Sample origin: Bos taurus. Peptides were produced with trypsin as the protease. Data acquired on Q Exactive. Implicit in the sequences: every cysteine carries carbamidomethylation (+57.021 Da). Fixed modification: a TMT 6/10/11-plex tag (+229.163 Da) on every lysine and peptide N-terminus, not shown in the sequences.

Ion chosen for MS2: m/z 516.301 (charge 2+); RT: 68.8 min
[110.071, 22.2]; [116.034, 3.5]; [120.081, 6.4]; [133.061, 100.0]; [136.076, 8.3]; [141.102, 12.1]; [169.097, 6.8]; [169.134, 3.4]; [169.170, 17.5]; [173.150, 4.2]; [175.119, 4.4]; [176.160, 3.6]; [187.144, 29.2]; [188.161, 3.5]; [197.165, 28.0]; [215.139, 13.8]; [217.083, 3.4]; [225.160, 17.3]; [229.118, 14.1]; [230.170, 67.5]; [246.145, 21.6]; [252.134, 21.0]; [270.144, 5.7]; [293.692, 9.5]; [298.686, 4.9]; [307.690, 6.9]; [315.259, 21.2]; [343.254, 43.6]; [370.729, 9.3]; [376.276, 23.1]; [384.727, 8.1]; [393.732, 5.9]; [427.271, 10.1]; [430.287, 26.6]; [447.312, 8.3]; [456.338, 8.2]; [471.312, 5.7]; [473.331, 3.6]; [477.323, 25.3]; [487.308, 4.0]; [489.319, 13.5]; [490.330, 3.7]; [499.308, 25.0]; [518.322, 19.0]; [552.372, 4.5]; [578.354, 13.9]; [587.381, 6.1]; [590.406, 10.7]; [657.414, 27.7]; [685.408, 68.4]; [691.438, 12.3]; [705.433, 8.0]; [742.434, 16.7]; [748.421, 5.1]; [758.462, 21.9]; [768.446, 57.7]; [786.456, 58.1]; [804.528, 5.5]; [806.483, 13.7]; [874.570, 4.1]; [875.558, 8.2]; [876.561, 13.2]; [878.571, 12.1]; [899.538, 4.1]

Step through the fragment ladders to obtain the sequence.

Precursor (2+) at m/z 516.301: neutral mass 1030.587 Da.

b ions, from the N-terminus, starting at a proton (1.007):
b1 343.254: +342.247 = L/I with the terminal +229.16
b2 430.287: +87.033 = S
b(n) 685.408: +255.121 = residues not identified by this step
b(n) 786.456: +101.048 = T
b(n) 899.538: +113.082 = L/I
What is left from the last b ion to MH+ less water: 114.05 = N

Sequence with mass gaps: LS<gap 255.121>TLN. I and L are not distinguished.

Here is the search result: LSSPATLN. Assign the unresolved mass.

255.121 = SPA (calculated 255.122)
Its calculated mass is 1030.586 Da, and the precursor gives 1030.587.

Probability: 0.98
Annotated peaks: 133.061: y1, 246.145: y2, 343.254: b1, 430.287: b2, 685.408: b5, 786.456: b6, 899.538: b7, 116.034: y1-NH3, 229.118: y2-NH3, 499.308: b3-H2O, 768.446: b6-H2O, 315.259: a1, 489.319: a3, 657.414: a5, 758.462: a6, 141.102: int PA-CO, 169.097: int PA, 187.144: int TL-CO, 215.139: int TL, 252.134: int PAT-H2O, 270.144: int PAT, 230.170: whole tag